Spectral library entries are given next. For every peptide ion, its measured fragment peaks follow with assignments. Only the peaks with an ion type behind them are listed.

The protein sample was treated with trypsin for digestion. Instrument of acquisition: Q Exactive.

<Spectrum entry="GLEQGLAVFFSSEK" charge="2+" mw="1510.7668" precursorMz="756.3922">
<mz>143.118 171.113 744.356 914.463 597.286 450.219 240.098 120.081 843.417 102.056 1084.563 363.187 147.113 129.102 282.144 101.070 410.203 318.181 186.088 300.155 258.108 295.143 242.150 276.156 258.145 1027.538 299.172 341.220 267.150 247.145 130.086</mz>
<intensity>100 64 60 43 40 35 32 31 29 23 22 19 18 17 14 14 12 12 12 12 11 10 6 6 6 5 4 4 4 3 3</intensity>
<ion>"a_2" "b_2" "y_6" "y_8" "y_5" "y_4" "int. EQ-H2O" "imm F" "y_7" "imm E" "y_10" "y_3" "y_1" "y_1-H2O" "b_3-H2O" "imm Q" "b_4-H2O" "int. AVF" "int. QG" "b_3" "int. EQ" "int. FF" "int. GLA" "y_2" "y_2-H2O" "y_9" "int. QGL" "int. GLAV" "int. FF-CO" "int. VF" "y_1-NH3"</ion>
</Spectrum>
Match confidence: very strong

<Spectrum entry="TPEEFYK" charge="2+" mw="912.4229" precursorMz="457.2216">
<mz>129.103 136.076 812.380 120.081 147.113 130.087 356.146 310.176 715.334 227.103 199.108 171.113 586.289 503.214 259.092 388.151 697.320 406.161 102.056 277.119 241.082 292.165 328.150 181.097 249.123 285.135 231.096</mz>
<intensity>100 79 73 71 69 61 50 45 44 41 41 30 23 21 20 14 13 12 10 9 8 8 6 5 5 4 3</intensity>
<ion>"y_1-H2O" "imm Y" "y_6" "imm F" "y_1" "y_1-NH3" "int. PEE" "y_2" "y_5" "int. PE" "b_2" "a_2" "y_4" "int. PEEF" "int. EE" "int. EEF-H2O" "y_5-H2O" "int. EEF" "imm E" "int. EF" "int. EE-H2O" "y_2-H2O" "b_3" "b_2-H2O" "int. EF-CO" "y_4-NH3++" "int. EE-CO"</ion>
</Spectrum>
Match confidence: very strong

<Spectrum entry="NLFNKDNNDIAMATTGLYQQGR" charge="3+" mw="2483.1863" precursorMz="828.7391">
<mz>1075.487 200.140 821.426 1023.527 922.475 1094.558 651.324 228.135 120.081 1225.596 104.054 764.410 488.260 136.076 375.205 175.120 1296.637 203.085 360.200 1259.586 175.091 232.141 292.130 158.093 489.254 343.170 173.092 471.234 960.457 1058.457 1208.565 472.219 529.729 1278.626 630.303 804.400 112.087 1207.588</mz>
<intensity>100 99 91 81 63 56 54 41 35 31 23 22 20 19 18 17 16 14 14 13 13 10 9 8 7 7 6 6 6 5 4 4 4 4 3 3 3 3</intensity>
<ion>"b_9" "a_2" "y_7" "y_9" "y_8" "y_10" "y_5" "b_2" "imm F" "y_11" "imm M" "y_6" "y_4" "imm Y" "b_3" "y_1" "y_12" "int. AM" "y_3" "b_11" "int. AM-CO" "y_2" "int. YQ" "y_1-NH3" "b_4" "y_3-NH3" "int. AT" "b_4-H2O" "b_8" "b_9-NH3" "y_11-NH3" "b_4-NH3" "b_9-NH3++" "y_12-H2O" "b_11++" "y_7-NH3" "imm R-NH3" "y_11-H2O"</ion>
</Spectrum>
Match confidence: very strong

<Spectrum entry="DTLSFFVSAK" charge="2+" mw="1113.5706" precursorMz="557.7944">
<mz>120.081 305.182 785.420 189.087 217.082 147.113 129.103 382.176 404.252 235.108 199.072 551.320 698.383 130.086 295.145 312.155 219.150 207.113 187.144 267.150 334.176 898.498 330.180 316.166 200.139 247.144 197.128 364.167 348.193 287.170 159.077 215.140 131.081</mz>
<intensity>100 84 84 76 48 40 36 31 30 29 29 27 26 23 19 18 15 14 12 10 8 8 8 6 6 5 4 4 3 3 3 3 2</intensity>
<ion>"imm F" "y_3" "y_7" "a_2" "b_2" "y_1" "y_1-H2O" "int. SFF" "y_4" "int. SF" "b_2-H2O" "y_5" "y_6" "y_1-NH3" "int. FF" "b_3-H2O" "int. FV-CO" "int. SF-CO" "int. TL-CO" "int. FF-CO" "int. FVS" "y_8" "int. LSF-H2O" "int. FVS-H2O" "y_2-H2O" "int. FV" "int. TL-H2O" "int. SFF-H2O" "int. LSF" "y_3-H2O" "int. SA" "int. TL" "int. SA-CO"</ion>
</Spectrum>
Match confidence: very strong

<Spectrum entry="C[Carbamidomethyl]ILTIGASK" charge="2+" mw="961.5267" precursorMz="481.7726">
<mz>246.128 362.204 689.422 133.044 129.103 234.145 274.123 130.086 475.290 576.332 147.113 305.183 272.162</mz>
<intensity>100 24 17 17 15 11 10 10 7 6 5 4 3</intensity>
<ion>"a_2" "y_4" "y_7" "a_1" "y_1-H2O" "y_2" "b_2" "y_1-NH3" "y_5" "y_6" "y_1" "y_3" "int. TIG"</ion>
</Spectrum>
Match confidence: very strong

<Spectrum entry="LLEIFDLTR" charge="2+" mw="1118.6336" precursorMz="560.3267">
<mz>199.181 120.081 893.471 175.119 389.250 243.134 227.176 651.345 215.139 764.432 102.055 1006.558 263.102 317.176 158.093</mz>
<intensity>100 98 73 56 51 43 39 37 36 25 12 10 8 8 7</intensity>
<ion>"a_2" "imm F" "y_7" "y_1" "y_3" "int. LE" "b_2" "y_5" "int. LT" "y_6" "imm E" "y_8" "int. FD" "y_5-H2O++" "y_1-NH3"</ion>
</Spectrum>
Match confidence: very strong